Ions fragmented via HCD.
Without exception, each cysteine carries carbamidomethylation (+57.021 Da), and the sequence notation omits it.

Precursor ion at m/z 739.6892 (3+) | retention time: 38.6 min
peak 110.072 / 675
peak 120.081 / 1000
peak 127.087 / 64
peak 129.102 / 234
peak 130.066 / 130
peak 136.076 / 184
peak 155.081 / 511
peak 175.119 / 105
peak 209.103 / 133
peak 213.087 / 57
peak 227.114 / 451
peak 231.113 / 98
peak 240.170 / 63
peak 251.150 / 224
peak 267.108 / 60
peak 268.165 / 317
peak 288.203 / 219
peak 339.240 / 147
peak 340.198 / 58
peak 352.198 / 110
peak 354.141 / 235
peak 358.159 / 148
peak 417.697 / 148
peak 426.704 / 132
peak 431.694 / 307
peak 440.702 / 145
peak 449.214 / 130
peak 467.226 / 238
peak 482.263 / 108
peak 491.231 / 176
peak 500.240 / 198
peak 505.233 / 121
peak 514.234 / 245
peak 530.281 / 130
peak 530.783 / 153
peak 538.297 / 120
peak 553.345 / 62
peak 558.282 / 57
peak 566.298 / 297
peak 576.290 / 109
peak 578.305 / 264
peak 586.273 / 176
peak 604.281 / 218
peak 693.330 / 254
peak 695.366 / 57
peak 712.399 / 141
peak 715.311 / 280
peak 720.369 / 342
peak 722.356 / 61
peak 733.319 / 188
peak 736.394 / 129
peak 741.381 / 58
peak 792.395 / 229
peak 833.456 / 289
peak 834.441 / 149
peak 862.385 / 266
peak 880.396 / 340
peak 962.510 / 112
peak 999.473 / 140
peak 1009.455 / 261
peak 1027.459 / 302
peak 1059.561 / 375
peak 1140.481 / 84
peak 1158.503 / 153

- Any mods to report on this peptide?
  No modification to report.

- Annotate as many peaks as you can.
  227.114 y2 +HA, 340.198 y3 +I, 578.305 y5 +TH, 693.330 y6 +D, 792.395 y7 +V, 962.510 y9 +GL, 1059.561 y10 +P, 530.281 y10^2+, 467.226 b4, 604.281 b5 +H, 733.319 b6 +E, 880.396 b7 +F, 440.702 b7^2+, 1027.459 b8 +F, 514.234 b8^2+, 1158.503 b9 +M, 209.103 y2-H2O, 449.214 b4-H2O, 586.273 b5-H2O, 715.311 b6-H2O, 358.159 b6-H2O^2+, 862.385 b7-H2O, 431.694 b7-H2O^2+, 1009.455 b8-H2O, 505.233 b8-H2O^2+, 1140.481 b9-H2O, 576.290 a5, 999.473 a8, 127.087 int. PG-CO, 155.081 int. PG, 251.150 int. HI, 267.108 int. HE, 268.165 int. PGL, 352.198 int. THI, 354.141 int. DTH, 482.263 int. PGLVD, 110.072 H immonium, 120.081 F immonium, 530.783 y10^2+ 13C

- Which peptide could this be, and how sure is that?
  ELSHHEFFMPGLVDTHIHA
Assignment confidence: 0.99

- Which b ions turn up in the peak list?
  b4, b5, b6, b7, b8 and b9.

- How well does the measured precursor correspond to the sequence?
  Theoretical m/z 739.6897; mass error -0.7 ppm.

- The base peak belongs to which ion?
  mz=120.081; ion=F immonium; description=the immonium ion of phenylalanine

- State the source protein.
  Guanine deaminase (GDA, Q9Y2T3), residues 67 to 85.